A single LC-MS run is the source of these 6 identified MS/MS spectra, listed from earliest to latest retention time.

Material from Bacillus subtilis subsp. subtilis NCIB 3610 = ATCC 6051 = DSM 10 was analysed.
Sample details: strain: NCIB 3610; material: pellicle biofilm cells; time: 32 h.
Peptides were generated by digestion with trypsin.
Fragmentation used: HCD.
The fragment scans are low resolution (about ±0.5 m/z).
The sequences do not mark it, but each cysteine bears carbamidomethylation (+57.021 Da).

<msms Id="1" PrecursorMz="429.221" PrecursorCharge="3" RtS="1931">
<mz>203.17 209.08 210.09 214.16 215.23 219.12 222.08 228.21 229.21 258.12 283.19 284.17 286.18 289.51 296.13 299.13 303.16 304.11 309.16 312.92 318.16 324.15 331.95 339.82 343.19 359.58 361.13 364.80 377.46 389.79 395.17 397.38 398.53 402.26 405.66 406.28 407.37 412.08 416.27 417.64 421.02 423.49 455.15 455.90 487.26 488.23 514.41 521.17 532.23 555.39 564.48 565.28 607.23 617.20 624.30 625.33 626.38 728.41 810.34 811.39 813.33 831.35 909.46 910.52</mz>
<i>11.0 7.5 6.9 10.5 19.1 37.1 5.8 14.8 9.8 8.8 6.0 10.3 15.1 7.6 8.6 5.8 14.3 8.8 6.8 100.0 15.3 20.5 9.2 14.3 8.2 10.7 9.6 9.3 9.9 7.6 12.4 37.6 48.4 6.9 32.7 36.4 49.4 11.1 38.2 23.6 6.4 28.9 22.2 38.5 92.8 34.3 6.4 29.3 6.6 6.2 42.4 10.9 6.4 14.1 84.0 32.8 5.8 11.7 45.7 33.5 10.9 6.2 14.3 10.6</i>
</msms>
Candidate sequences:
#1 GTSMVWHAIQR	very high
Mods: none | Formula: C56H88N18O15S | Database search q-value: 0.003
Assigned peaks: 286.18 -> y2-NH3, 303.16 -> y2, 312.92 -> y5²⁺, 331.95 -> b6²⁺, 405.66 -> y6²⁺, 416.27 -> y3, 423.49 -> prec-H2O³⁺, 455.15 -> y7²⁺, 487.26 -> y4, 488.23 -> y4 13C, 521.17 -> y8²⁺, 555.39 -> y9-H2O²⁺, 564.48 -> y9²⁺, 607.23 -> y5-NH3, 624.30 -> y5, 625.33 -> y5 13C, 810.34 -> y6, 909.46 -> y7, 910.52 -> y7 13C

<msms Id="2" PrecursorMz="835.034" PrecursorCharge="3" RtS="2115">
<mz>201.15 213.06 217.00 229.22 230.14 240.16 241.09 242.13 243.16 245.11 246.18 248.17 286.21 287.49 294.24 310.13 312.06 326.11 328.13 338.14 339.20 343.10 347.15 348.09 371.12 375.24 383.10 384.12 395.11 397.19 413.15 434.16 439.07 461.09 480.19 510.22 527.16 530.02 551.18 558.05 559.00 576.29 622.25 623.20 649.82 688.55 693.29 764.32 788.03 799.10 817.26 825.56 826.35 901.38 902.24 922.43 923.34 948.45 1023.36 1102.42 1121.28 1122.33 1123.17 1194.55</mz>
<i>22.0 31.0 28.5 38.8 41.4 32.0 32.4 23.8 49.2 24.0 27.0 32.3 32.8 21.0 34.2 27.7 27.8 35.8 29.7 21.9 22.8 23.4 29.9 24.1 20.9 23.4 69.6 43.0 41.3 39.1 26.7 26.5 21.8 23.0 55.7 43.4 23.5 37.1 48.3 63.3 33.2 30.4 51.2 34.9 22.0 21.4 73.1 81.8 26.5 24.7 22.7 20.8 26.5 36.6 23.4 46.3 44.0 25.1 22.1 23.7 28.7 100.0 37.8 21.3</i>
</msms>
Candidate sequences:
#1 EEGNDTIMCASTGNTSAAAAAYAAR	high
Mods: only the fixed ones | Formula: C99H159N31O41S2 | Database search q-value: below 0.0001
Assigned peaks: 246.18 -> y2, 347.15 -> y7²⁺, 413.15 -> b4-NH3, 480.19 -> y4, 527.16 -> b5-H2O, 551.18 -> y5, 622.25 -> y6, 693.29 -> y7, 764.32 -> y8, 922.43 -> y10, 1023.36 -> y11, 1121.28 -> b10, 1194.55 -> y13

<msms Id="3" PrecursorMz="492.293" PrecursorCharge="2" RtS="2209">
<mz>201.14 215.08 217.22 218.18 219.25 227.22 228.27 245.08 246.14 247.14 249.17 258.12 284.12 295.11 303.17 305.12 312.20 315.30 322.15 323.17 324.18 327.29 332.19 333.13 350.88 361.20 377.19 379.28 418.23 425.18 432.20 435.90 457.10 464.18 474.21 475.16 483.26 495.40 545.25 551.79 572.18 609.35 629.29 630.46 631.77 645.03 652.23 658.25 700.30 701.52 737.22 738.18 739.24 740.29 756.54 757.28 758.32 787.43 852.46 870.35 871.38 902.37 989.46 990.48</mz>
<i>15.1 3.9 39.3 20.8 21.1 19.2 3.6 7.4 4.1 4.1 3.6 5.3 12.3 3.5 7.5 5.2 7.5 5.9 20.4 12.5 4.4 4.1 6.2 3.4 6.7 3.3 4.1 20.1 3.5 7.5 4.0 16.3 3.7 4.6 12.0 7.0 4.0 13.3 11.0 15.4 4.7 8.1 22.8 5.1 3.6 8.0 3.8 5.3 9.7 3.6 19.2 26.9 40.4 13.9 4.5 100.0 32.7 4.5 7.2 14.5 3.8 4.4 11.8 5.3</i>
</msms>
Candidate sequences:
#1 LLGAGFLHR	very high
Mods: none | Formula: C46H74N14O10 | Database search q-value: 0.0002
Assigned peaks: 227.22 -> b2, 284.12 -> b3, 295.11 -> y2-NH3, 312.20 -> y2, 379.28 -> y7²⁺, 425.18 -> y3, 435.90 -> y8²⁺, 483.26 -> prec-H2O²⁺, 572.18 -> y4, 629.29 -> y5, 630.46 -> y5 13C, 700.30 -> y6, 757.28 -> y7, 758.32 -> y7 13C, 870.35 -> y8, 871.38 -> y8 13C

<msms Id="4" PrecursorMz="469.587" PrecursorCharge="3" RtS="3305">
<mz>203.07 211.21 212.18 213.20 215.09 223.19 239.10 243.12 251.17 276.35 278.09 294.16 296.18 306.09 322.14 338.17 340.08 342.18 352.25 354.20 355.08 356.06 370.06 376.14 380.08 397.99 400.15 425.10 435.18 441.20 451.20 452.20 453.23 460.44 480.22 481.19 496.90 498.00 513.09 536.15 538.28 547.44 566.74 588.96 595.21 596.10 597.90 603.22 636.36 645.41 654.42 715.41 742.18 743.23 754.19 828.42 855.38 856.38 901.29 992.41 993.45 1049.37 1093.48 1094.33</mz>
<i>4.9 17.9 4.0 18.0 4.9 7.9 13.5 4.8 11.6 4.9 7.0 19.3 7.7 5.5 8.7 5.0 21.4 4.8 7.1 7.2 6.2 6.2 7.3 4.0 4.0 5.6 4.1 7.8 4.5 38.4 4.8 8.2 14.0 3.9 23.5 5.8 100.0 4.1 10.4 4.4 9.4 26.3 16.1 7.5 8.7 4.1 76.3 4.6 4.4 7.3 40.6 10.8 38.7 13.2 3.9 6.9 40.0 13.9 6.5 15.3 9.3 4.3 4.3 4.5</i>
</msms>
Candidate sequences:
#1 VITTHLFDWFK	very high
Mods: none | Formula: C70H99N15O16 | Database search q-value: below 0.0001
Assigned peaks: 213.20 -> b2, 294.16 -> y2, 296.18 -> b3-H2O, 480.22 -> y3, 481.19 -> y3 13C, 496.90 -> y7²⁺, 538.28 -> y8-H2O²⁺, 547.44 -> y8²⁺, 595.21 -> y4, 596.10 -> y4 13C, 597.90 -> y9²⁺, 654.42 -> y10²⁺, 742.18 -> y5, 743.23 -> y5 13C, 855.38 -> y6, 856.38 -> y6 13C, 992.41 -> y7, 993.45 -> y7 13C, 1093.48 -> y8

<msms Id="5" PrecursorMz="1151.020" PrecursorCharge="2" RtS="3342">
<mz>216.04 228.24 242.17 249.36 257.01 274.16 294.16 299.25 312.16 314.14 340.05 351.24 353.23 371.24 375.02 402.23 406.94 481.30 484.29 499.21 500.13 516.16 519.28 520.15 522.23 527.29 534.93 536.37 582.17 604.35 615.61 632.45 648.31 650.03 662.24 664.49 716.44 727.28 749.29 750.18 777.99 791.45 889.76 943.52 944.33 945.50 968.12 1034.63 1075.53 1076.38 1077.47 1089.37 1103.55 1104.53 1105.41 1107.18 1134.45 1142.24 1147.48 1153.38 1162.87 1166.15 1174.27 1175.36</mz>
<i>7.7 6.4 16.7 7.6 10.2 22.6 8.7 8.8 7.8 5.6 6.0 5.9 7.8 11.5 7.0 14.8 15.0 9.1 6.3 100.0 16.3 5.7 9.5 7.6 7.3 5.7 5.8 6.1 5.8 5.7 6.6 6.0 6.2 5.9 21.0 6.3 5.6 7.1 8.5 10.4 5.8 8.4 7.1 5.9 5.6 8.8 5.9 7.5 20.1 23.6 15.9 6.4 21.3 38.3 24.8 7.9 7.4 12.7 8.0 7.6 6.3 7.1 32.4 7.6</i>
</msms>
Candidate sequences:
#1 ICMDQFMVELDQEYPPGTK	very high
Mods: only the fixed ones | Formula: C100H153N23O33S3 | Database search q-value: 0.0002
Assigned peaks: 274.16 -> b2, 402.23 -> y4, 481.30 -> y5-H2O, 499.21 -> y5, 500.13 -> y5 13C, 648.31 -> b5, 662.24 -> y6, 791.45 -> y7, 1034.63 -> y9, 1142.24 -> prec-H2O²⁺, 1147.48 -> y10

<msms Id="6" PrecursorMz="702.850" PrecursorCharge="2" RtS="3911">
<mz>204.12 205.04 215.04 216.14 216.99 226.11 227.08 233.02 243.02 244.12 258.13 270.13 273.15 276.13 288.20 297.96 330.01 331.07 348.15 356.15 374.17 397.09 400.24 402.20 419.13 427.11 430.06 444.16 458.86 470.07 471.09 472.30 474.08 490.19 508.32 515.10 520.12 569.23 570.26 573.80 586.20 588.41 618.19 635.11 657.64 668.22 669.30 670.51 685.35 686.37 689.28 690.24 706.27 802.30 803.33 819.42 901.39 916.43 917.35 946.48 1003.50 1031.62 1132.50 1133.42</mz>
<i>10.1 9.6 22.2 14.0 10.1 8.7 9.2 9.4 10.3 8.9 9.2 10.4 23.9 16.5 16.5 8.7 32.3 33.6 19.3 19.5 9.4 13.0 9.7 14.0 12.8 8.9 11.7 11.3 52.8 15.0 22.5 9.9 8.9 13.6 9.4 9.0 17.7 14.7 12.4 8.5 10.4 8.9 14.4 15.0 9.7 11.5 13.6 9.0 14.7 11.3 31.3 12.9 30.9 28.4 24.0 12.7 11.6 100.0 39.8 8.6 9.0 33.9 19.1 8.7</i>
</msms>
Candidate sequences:
#1 [Acetyl]-VMTDPIADMLTR	very high
Mods: acetylation on the N-terminus | Formula: C59H101N15O20S2 | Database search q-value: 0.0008
Assigned peaks: 258.13 -> y2-H2O, 273.15 -> b2, 276.13 -> y2, 356.15 -> b3-H2O, 374.17 -> b3, 458.86 -> y8²⁺, 471.09 -> b4-H2O, 520.12 -> y4, 586.20 -> b5, 618.19 -> y5-NH3, 635.11 -> y5, 689.28 -> y6-NH3, 690.24 -> y6-NH3 13C, 706.27 -> y6, 819.42 -> y7, 916.43 -> y8, 917.35 -> y8 13C, 1031.62 -> y9, 1132.50 -> y10, 1133.42 -> y10 13C